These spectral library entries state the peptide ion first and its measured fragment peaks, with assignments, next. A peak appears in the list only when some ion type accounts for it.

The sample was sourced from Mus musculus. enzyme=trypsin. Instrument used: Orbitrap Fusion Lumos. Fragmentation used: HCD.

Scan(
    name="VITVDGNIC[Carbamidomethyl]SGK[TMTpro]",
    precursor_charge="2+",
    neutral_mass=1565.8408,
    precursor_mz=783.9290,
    peak_list=[(172.072,6,"internal-GN"),(173.128,13,"internal-TV-28"),(185.165,37,"a(2)"),(201.124,12,"internal-TV"),(213.160,34,"b(2)"),(215.139,6,"internal-IT"),(285.157,4,"internal-GNI"),(287.099,13,"internal-DGN"),(296.197,30,"b(3)-18"),(305.215,11,"cleaved tag"),(314.208,24,"b(3)"),(316.150,12,"internal-TVD"),(386.168,4,"internal-VDGN"),(395.266,6,"b(4)-18"),(400.183,9,"internal-DGNI"),(451.320,16,"y(1)"),(508.342,35,"y(2)"),(595.374,56,"y(3)"),(737.394,5,"y(4)-18"),(738.378,6,"y(4)-17"),(755.405,100,"y(4)"),(868.489,25,"y(5)"),(982.534,9,"y(6)"),(1039.553,20,"y(7)"),(1137.555,4,"y(8)-17"),(1154.581,18,"y(8)"),(1253.653,4,"y(9)"),(1354.689,4,"y(10)")]
)
Match probability: 99%

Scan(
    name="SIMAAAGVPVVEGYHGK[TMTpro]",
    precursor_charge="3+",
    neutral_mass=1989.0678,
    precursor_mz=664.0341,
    peak_list=[(104.053,18,"imm. M"),(110.071,22,"imm. H"),(136.076,22,"imm. Y"),(169.134,24,"internal-VP-28"),(173.129,80,"a(2)"),(175.090,12,"internal-MA-28"),(197.129,32,"internal-VP"),(200.103,10,"internal-AAG"),(201.123,60,"b(2)"),(203.085,20,"internal-MA"),(254.150,13,"internal-GVP"),(271.140,12,"internal-AAAG"),(274.122,21,"internal-MAA"),(296.197,16,"internal-VPV"),(299.171,8,"internal-AAGV"),(305.215,27,"cleaved tag"),(323.204,17,"y(3)^2"),(325.187,12,"internal-AGVP"),(332.164,28,"b(3)"),(385.191,11,"b(4)-18"),(403.202,12,"b(4)"),(425.239,11,"internal-PVVE"),(433.247,12,"y(5)^2"),(451.320,45,"y(1)"),(456.228,13,"b(5)-18"),(488.763,7,"y(6)-18^2"),(497.768,15,"y(6)^2"),(508.342,77,"y(2)"),(547.302,25,"y(7)^2"),(645.363,76,"y(9)^2"),(645.407,32,"y(3)"),(645.865,100,"y(9)^2 13C"),(723.408,14,"y(11)^2"),(723.910,14,"y(11)^2 13C"),(758.930,8,"y(12)^2"),(808.465,13,"y(4)"),(865.487,31,"y(5)"),(994.528,24,"y(6)"),(1093.600,14,"y(7)"),(1289.717,26,"y(9)")]
)
Match probability: 99%

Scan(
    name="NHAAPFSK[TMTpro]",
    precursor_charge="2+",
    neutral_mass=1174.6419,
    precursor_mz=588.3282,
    peak_list=[(110.071,5,"imm. H"),(209.104,4,"internal-HA"),(217.134,2,"internal-PF-28"),(224.115,6,"a(2)"),(235.083,33,"b(2)-17"),(245.129,2,"internal-PF"),(252.110,81,"b(2)"),(280.141,2,"internal-HAA"),(305.136,10,"b(3)-18"),(305.215,4,"cleaved tag"),(306.120,22,"b(3)-17"),(323.147,73,"b(3)"),(366.189,3,"a(4)"),(377.157,10,"b(4)-17"),(391.742,3,"y(4)^2"),(394.184,28,"b(4)"),(451.321,14,"y(1)"),(531.308,2,"y(7)^2"),(538.353,24,"y(2)"),(685.422,11,"y(3)"),(764.465,4,"y(4)-18"),(782.475,100,"y(4)"),(835.501,1,"y(5)-18"),(853.512,32,"y(5)"),(924.549,16,"y(6)")]
)
Match probability: 99%

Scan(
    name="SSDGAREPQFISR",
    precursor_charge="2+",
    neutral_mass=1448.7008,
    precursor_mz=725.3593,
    peak_list=[(112.087,4,"imm. R-17"),(120.081,9,"imm. F"),(147.076,4,"a(2)"),(158.092,4,"y(1)-17"),(175.071,4,"b(2)"),(175.119,27,"y(1)"),(245.125,8,"y(2)-17"),(262.151,7,"y(2)"),(272.089,3,"b(3)-18"),(373.187,3,"internal-PQF"),(375.234,3,"y(3)"),(508.270,4,"y(8)-17^2"),(522.303,5,"y(4)"),(571.805,4,"y(10)-18^2"),(574.258,5,"b(6)"),(580.812,100,"y(10)^2"),(629.813,5,"y(11)-17^2"),(675.305,6,"a(7)"),(703.298,10,"b(7)"),(716.353,21,"precursor-18^2"),(747.416,49,"y(6)"),(858.444,4,"y(7)-18"),(876.458,18,"y(7)"),(928.412,14,"b(9)"),(1015.528,8,"y(8)-17"),(1047.486,9,"a(10)"),(1075.481,13,"b(10)"),(1143.586,4,"y(10)-17"),(1160.562,7,"a(11)"),(1188.562,5,"b(11)"),(1275.595,5,"b(12)")]
)
Match probability: 99%